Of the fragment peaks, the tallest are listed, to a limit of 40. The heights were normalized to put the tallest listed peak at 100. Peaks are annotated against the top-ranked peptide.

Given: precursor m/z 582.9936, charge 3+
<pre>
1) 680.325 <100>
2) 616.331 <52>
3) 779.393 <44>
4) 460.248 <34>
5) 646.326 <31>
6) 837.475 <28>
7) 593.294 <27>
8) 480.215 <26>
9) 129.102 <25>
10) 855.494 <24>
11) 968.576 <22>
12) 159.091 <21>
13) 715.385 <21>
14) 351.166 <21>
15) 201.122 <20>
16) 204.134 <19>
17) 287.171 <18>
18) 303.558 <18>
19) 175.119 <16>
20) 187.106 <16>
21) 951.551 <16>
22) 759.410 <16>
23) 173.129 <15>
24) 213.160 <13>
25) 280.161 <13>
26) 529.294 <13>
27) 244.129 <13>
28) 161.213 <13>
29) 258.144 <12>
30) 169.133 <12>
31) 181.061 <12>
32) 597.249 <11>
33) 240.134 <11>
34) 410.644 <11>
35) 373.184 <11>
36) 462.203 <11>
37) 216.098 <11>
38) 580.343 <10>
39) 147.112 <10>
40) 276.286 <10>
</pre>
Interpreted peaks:
147.112  y1 +K
204.134  y2 +G
351.166  y3 +M(ox)
480.215  y4 +E
593.294  y5 +L
680.325  y6 +S
779.393  y7 +V
258.144  b2 +EK
855.494  b8
968.576  b9 +L
129.102  y1-H2O
187.106  y2-NH3
287.171  y3-CH4SO
462.203  y4-H2O
529.294  y5-CH4SO
616.331  y12-NH3++
240.134  b2-H2O
580.343  b5-H2O
837.475  b8-H2O
951.551  b9-NH3
173.129  internal SL-CO
201.122  internal SL
213.160  internal VL
Ranking:
1) EKIQVLGSLVSLEM(ox)GK	0.99
Modified residues: oxidation on M14; Calculated monoisotopic mass: 1745.9597 Da; Error: -0.4 ppm; Matched intensity: 67%; Bonds covered: 9 of 15; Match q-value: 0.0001; Source protein: Alpha-aminoadipic semialdehyde dehydrogenase (ALDH7A1, Q2KJC9); Residues: 123-138; Organism: Bos taurus

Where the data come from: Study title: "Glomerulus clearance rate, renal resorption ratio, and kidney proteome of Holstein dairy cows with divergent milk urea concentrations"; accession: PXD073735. The sample material stems from Bos taurus. Experimental condition: strain: German Holstein; material: kidney cortex and medulla; medium: total mixed ration, 15% crude protein. Proteins were cut into peptides with trypsin. Instrument: Q Exactive HF.